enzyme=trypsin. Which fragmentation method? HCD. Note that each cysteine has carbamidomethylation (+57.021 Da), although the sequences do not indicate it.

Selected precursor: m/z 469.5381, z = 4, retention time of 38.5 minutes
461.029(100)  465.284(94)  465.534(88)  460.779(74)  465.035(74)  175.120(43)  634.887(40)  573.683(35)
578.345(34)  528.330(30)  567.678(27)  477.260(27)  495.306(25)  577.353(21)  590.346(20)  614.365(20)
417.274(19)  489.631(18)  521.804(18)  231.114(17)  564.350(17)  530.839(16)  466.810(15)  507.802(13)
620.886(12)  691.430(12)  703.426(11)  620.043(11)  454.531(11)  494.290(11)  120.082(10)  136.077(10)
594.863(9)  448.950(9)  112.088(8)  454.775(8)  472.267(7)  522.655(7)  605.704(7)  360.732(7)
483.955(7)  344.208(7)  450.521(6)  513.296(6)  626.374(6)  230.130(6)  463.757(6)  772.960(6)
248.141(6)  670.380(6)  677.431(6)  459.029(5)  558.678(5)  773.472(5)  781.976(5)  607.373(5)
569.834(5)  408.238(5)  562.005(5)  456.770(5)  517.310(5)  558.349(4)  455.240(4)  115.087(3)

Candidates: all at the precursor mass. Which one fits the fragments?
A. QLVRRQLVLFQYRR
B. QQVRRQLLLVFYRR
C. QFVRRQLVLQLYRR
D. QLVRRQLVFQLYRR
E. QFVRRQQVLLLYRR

Best fit: E
Matched b and y ions: 6 for A, 5 for B, 12 for C, 8 for D and 18 for E.

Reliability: 99%
Identified fragments: imm(R-NH3) at 112.088; imm(F) at 120.082; imm(Y) at 136.077; y1 at 175.120; a2 at 248.141; b5++ at 344.208; y5++ at 360.732; b6++ at 408.238; y6++ at 417.274; y10+++ at 448.950; b7-NH3++ at 463.757; p-H2O++++ at 465.035; p-NH3++++ at 465.284; p-NH3++++ isotope at 465.534; y7++ at 466.810; b7++ at 472.267; y3-NH3 at 477.260; y3 at 494.290; b4-H2O at 513.296; b8++ at 521.804; y8++ at 530.839; b13+++ at 567.678; b9-NH3++ at 569.834; b9++ at 578.345; y4-NH3 at 590.346; y9++ at 594.863; y4 at 607.373; b10-NH3++ at 626.374; b10++ at 634.887; b5-NH3 at 670.380; b11++ at 691.430; y5-NH3 at 703.426; b12++ at 772.960